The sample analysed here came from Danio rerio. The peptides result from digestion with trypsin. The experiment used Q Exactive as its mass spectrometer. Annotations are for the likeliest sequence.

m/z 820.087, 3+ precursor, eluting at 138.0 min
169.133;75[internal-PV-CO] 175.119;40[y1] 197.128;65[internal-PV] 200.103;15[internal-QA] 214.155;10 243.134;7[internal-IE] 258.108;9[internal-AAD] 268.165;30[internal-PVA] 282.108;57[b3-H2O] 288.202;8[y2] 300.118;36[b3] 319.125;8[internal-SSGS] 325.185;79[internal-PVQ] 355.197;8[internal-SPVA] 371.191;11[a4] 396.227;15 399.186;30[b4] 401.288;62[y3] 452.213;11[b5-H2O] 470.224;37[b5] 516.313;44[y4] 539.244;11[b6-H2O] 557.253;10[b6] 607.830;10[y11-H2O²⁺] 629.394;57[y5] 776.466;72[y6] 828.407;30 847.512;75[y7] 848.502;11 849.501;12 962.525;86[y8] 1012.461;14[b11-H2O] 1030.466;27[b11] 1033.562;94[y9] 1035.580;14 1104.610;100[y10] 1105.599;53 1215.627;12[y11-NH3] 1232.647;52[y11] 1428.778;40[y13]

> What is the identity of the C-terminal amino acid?
That is arginine (R).

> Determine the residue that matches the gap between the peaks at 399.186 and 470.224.
The step is 71.038; alanine (A) has residue mass 71.037 and matches it.

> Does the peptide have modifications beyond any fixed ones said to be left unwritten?
No, none to report.

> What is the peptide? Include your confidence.
  DSPVASSGSIEPVQAADAFLDLIR | firm

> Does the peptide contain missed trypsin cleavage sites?
No, none.

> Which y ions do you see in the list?
y1, y2, y3, y4, y5, y6, y7, y8, y9, y10, y11 and y13.